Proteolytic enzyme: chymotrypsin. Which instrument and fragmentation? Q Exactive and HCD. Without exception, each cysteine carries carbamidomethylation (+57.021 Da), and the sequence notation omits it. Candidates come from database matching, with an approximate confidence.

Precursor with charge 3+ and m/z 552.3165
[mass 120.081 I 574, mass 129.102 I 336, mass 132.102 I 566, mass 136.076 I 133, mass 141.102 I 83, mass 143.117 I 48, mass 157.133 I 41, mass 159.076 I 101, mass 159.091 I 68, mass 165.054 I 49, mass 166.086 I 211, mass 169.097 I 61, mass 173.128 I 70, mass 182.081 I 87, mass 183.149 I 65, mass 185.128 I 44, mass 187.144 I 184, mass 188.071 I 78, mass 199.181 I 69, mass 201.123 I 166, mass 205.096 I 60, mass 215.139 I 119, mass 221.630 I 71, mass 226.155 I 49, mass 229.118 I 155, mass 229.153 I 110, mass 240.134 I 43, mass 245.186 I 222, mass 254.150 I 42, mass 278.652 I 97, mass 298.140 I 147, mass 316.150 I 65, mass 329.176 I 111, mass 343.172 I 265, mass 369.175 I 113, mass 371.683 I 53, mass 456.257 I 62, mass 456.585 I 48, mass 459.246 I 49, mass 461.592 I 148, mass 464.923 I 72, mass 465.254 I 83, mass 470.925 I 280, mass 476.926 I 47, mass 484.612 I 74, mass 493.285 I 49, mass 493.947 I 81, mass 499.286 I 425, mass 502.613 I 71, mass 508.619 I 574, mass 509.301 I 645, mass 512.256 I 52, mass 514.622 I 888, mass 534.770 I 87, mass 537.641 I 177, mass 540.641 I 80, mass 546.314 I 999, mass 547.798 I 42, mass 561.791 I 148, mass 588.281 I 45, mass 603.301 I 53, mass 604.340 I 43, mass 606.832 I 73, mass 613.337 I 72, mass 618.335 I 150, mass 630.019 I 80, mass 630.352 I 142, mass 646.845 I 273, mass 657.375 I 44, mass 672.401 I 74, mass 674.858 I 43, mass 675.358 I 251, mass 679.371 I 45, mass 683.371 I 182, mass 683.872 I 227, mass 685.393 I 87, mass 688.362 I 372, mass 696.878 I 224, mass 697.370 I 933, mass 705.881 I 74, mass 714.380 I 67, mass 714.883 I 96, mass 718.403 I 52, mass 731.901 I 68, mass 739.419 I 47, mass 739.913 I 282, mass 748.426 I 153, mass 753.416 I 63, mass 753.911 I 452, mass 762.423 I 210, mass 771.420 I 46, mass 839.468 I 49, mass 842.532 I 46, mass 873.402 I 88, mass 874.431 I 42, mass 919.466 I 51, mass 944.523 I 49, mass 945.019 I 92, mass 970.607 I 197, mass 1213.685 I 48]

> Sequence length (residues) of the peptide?
The peptide has 15 residues.

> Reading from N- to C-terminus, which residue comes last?
L/I = leucine or isoleucine.

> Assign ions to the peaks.
y1+ 132.10
y2+ 245.19
y10+ 970.61
y12+ 1213.69
y13++ 685.39
y14+++ 509.30
b3++ 221.63
b4++ 278.65
b5++ 343.17
b6++ 371.68
b13++ 705.88
b14++ 762.42
b9-NH3++ 512.26
b10-NH3++ 561.79
b11-NH3++ 618.34
b12-NH3++ 646.85
b13-H2O++ 696.88
b13-NH3++ 697.37
b14-H2O++ 753.42
b14-NH3++ 753.91
precursor-H2O+++ 546.31

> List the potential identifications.
ERRNEGAARVIGTLL
Estimated confidence: 99%